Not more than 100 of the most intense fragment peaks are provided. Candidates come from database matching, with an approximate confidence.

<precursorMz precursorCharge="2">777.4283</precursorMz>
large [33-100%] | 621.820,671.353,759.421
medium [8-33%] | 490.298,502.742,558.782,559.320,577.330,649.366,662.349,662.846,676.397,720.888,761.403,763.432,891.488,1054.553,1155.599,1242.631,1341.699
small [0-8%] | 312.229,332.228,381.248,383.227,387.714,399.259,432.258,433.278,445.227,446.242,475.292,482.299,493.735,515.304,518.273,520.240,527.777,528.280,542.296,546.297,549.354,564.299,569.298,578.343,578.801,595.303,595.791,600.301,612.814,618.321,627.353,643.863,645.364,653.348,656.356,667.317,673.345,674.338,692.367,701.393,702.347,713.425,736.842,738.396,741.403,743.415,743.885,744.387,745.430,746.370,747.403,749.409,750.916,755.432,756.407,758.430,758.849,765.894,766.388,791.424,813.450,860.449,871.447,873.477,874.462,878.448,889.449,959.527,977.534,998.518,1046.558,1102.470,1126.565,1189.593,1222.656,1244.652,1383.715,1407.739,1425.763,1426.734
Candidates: {"IVVSTYQSVSGTGKK": 0.99}
PTMs: none
Elemental formula: C68H116N18O23
Explained intensity: 62%
Backbone bonds with an ion: 13 of 14
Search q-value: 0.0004
Fragment assignments:
- 332.228: y3+
- 433.278: y4+
- 490.298: y5+
- 577.330: y6+
- 676.397: y7+
- 763.432: y8+
- 891.488: y9+
- 446.242: y9++
- 1054.553: y10+
- 527.777: y10++
- 1155.599: y11+
- 1242.631: y12+
- 621.820: y12++
- 1341.699: y13+
- 671.353: y13++
- 720.888: y14++
- 312.229: b3+
- 399.259: b4+
- 791.424: b7+
- 977.534: b9+
- 1407.739: b14+
- 559.320: y6-H2O+
- 745.430: y8-H2O+
- 873.477: y9-H2O+
- 874.462: y9-NH3+
- 569.298: y11-H2O++
- 612.814: y12-H2O++
- 662.349: y13-H2O++
- 662.846: y13-NH3++
- 381.248: b4-H2O+
- 482.299: b5-H2O+
- 645.364: b6-H2O+
- 860.449: b8-H2O+
- 959.527: b9-H2O+
- 1046.558: b10-H2O+
- 528.280: y10++ M+1

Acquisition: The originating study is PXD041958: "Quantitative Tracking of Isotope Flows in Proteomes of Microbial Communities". Experimental condition: organism: acid mine drainage microbial community; material: biofilm; time: time point 0; setting: laboratory bioreactor, 40 °C, aerobic. The digesting enzyme was trypsin. Mass spectrometer: LTQ Orbitrap Velos. Fragmentation method: CID.